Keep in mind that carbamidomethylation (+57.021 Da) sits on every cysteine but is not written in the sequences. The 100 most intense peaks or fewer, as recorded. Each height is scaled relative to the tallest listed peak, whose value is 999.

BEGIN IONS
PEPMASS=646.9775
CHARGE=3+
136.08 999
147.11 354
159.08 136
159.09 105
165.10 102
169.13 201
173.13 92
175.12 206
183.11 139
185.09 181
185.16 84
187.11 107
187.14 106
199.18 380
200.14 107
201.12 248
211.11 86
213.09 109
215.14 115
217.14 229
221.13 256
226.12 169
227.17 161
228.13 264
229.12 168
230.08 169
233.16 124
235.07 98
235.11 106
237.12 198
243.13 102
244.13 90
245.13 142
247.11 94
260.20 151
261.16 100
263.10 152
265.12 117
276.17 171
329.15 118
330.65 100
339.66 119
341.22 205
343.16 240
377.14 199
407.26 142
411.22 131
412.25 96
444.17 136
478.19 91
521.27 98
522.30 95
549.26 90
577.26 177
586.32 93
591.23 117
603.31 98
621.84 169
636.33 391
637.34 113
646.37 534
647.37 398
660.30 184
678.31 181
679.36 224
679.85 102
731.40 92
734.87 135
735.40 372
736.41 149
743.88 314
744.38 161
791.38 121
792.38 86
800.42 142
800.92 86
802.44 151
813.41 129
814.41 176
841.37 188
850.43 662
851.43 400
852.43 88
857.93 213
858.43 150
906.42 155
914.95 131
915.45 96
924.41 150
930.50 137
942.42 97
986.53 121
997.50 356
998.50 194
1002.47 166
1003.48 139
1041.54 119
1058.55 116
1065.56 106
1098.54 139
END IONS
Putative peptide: VKQMGAEPGVQVEFPS[Phospho]R
ID confidence: high, 99%
PTMs: phosphorylation on S16 | Error: +1.9 ppm | Bond coverage: 8 of 16
Ion assignments:
997.50,b10
228.13,b2
175.12,y1
341.22,y3-H3PO4
998.50,b10 iso1
841.37,b8
814.41,y6
744.38,b7
924.41,y7-H2O
1098.54,y9
1041.54,y8
521.27,y8²⁺
942.42,y7
586.32,y4
211.11,b2-NH3

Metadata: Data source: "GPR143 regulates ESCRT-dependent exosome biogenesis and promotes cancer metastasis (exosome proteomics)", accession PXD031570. Sample organism: Homo sapiens. Recorded for this sample: strain: MCF7; material: exosomes. Instrument = Q Exactive. Expect fragment mass errors of up to 0.5 m/z.